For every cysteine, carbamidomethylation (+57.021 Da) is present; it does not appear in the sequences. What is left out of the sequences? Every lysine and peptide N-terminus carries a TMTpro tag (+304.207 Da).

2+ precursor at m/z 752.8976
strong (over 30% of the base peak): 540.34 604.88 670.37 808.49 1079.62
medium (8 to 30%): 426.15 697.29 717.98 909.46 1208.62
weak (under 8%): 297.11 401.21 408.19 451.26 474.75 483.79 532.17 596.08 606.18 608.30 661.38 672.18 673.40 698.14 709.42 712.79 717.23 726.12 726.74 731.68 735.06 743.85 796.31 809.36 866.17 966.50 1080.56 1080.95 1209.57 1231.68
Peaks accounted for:
  297.11 y2
  408.19 y3-H2O
  426.15 y3
  608.30 b3
  697.29 y6
  698.14 y6 iso1
  709.42 b4
  743.85 prec-H2O(2+)
  808.49 b5
  809.36 b5 iso1
  909.46 b6
  966.50 b7
  1079.62 b8
  1080.56 b8 iso1
  1208.62 b9
  1209.57 b9 iso1
Plausible peptides:
1. TTTTVTGIEMF (confidence 99%)
Elemental formula: C60[13C]7H110N12[15N]2O22S
Calculated mass: 1503.7815 Da
Precursor error: -0.6 ppm
Matched intensity: 38%
Backbone bonds with an ion: 7 of 10
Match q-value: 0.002
From protein: Elongation factor Tu (tuf, A0A291QDM5)
Protein positions: 255-265
Species: Streptomyces formicae
Neutral mass: 1503.781 Da
Specificity: one end was not made by the enzyme

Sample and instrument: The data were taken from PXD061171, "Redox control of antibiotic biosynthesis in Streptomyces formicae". The origin of the sample is Streptomyces formicae. The sample: material: whole-cell biomass; medium: SFM agar; time: 5 days growth. The proteins had been digested by trypsin. The measurements used Orbitrap Eclipse as the mass spectrometer and CID for fragmentation. The fragment scans are low resolution (about ±0.5 m/z).